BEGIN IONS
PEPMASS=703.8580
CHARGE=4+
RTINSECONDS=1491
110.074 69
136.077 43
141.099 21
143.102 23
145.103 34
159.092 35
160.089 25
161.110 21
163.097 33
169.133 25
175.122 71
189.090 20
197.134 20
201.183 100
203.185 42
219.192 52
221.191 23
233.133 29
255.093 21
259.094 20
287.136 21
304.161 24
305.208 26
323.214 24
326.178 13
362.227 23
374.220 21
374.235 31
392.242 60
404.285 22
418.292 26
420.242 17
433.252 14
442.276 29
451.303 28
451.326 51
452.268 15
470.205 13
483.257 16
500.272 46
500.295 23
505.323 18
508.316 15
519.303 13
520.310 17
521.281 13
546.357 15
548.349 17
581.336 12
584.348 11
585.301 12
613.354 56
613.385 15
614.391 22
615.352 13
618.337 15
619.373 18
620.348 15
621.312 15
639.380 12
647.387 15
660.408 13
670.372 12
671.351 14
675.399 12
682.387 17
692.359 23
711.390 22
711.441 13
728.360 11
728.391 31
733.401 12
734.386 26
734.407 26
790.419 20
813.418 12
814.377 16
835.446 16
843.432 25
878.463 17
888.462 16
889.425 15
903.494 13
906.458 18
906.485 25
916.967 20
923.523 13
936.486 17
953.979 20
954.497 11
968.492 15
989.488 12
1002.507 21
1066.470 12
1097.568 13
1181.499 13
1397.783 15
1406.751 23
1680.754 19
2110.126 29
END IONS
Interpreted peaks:
* 175.12 = y1
* 110.07 = H immonium
* 392.24 = b1
* 159.09 = W immonium
* 728.39 = y6
* 734.41 = b4
* 843.43 = y7
* 906.49 = b6
* 304.16 = y2
* 287.14 = y2-17
* 916.97 = b13^2+
* 953.98 = y15^2+
* 1680.75 = y13
* 619.37 = b3
* 505.32 = b2
* 483.26 = y4-17
* 835.45 = b5
* 888.46 = b6-18
* 989.49 = y16^2+
Best candidate: [iTRAQ8plex]-SLNDTAIIWRDENHDDLPVER
Probability: 0.99
PTMs: an iTRAQ 8-plex tag on the N-terminus | Molecular formula: C114[13C]7H190N35[15N]O41 | Calculated mass: 2811.4094 Da | Error: -2.3 ppm | Bonds covered: 12 of 20 | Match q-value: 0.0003 | Order not shown by the fragments: W9-N13, D16-V19

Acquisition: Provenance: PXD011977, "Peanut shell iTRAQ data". The sample is from Arachis hypogaea. The protein sample was treated with trypsin for digestion. The instrument in this experiment was TripleTOF 5600.